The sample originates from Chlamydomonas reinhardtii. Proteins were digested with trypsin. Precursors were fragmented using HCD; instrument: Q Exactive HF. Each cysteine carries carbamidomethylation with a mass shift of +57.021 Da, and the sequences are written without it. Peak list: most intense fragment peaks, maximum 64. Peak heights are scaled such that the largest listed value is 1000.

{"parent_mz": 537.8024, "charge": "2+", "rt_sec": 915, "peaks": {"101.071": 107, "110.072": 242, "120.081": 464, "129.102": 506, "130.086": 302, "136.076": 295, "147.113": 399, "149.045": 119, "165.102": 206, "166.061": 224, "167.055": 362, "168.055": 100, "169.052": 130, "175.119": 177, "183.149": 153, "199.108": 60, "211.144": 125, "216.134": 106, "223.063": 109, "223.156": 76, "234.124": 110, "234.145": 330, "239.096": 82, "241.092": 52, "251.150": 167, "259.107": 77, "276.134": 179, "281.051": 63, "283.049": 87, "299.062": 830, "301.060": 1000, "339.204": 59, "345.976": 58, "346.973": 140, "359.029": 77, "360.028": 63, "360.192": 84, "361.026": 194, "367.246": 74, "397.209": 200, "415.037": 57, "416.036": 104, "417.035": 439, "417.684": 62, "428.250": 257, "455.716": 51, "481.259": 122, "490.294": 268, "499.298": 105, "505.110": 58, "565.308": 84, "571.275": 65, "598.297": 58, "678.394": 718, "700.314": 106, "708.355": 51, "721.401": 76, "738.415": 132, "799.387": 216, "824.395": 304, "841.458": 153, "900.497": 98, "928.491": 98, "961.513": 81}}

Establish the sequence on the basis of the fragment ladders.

The precursor appears at m/z 537.8024 with charge 2+; its neutral mass is 1073.590 Da.

Start at 19.018 (water plus a proton) and follow the y series from the C-terminus:
y1 147.113: +128.095 = K
y2 234.145: +87.032 = S
y3 397.209: +163.064 = Y
y 708.355: +311.146 = a stretch of undetermined residues
y 961.513: +253.158 = a gap that may be P + R (this step gives no order)
Whole peptide (MH+) minus the last y ion: 113.08 = L/I

b series, reading in from the N-terminus, initial value a proton (1.007):
b2 211.144: +210.137 = a gap that may be L/I + P (this step gives no order)
b3 367.246: +156.102 = R
b 678.394: +311.148 = a stretch of undetermined residues
b 841.458: +163.064 = Y
b 928.491: +87.033 = S
Last b ion to whole peptide (MH+, less water): 128.10 = K

Across the two ladders, b 211.144 to the complement of y 961.513: 97.05 = P

That gives LPR<gap 311.148>YSK; these steps do not settle the rest. Mass does not tell L from I, so L stands for either.

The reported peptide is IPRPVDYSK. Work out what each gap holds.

PVD weighs 311.148, for the gap of 311.148.
Peptide mass: 1073.587 Da (calculated).

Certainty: confident, 99%
What each peak is:
678.394,b6
129.102,y1-18
147.113,y1
234.145,y2
130.086,y1-17
136.076,Y immonium
397.209,y3
183.149,a2
841.458,b7
211.144,b2
481.259,y8^2+
216.134,y2-18
928.491,b8
900.497,a8
565.308,internal PRPVD
961.513,y8
367.246,b3
708.355,y6